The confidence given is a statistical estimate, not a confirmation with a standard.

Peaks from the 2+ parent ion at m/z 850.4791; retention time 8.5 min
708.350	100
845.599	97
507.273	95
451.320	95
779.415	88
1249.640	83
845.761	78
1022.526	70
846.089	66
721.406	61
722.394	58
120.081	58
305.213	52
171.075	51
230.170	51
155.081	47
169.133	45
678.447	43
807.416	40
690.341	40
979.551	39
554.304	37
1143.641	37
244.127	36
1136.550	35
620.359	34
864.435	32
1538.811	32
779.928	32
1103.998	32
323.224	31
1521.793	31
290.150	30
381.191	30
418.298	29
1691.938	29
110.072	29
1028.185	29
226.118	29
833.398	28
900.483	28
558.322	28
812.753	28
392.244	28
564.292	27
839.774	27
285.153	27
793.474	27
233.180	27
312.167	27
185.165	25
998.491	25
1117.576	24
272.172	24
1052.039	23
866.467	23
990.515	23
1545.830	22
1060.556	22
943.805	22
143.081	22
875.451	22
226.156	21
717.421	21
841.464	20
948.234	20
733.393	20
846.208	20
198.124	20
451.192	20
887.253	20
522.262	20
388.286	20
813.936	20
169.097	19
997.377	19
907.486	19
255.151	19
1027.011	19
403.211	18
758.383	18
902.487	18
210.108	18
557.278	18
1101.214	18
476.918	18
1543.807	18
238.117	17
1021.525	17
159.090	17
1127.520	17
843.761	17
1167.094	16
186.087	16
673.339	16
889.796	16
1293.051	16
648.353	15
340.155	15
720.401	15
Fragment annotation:
y1	451.320
y3	678.447
y4	793.474
y5	979.551
b1	392.244
b2	507.273
b3	620.359
b4	721.406
b5	907.486
b7	1136.550
b8	1249.640
imm. W	159.090
cleaved tag	305.213
ID: [TMTpro]-SDLTWDNLK[TMTpro], very strong
Theoretical neutral mass: 1698.9438 Da; Share of listed intensity explained: 20%; Backbone bonds with an ion: 8 of 8; Organism: Homo sapiens; Observed mass: 1698.944 Da; Termini: one end was not made by the enzyme; Stretches of unproven order: none

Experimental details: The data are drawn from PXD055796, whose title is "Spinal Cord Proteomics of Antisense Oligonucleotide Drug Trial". The sample derives from Homo sapiens. Recorded for this sample: run type: fraction series; material: spinal cord tissue; extract: high-pH reversed-phase peptide fraction; fraction: 86. enzyme=trypsin. Fragmentation by HCD; spectra measured on Orbitrap Astral.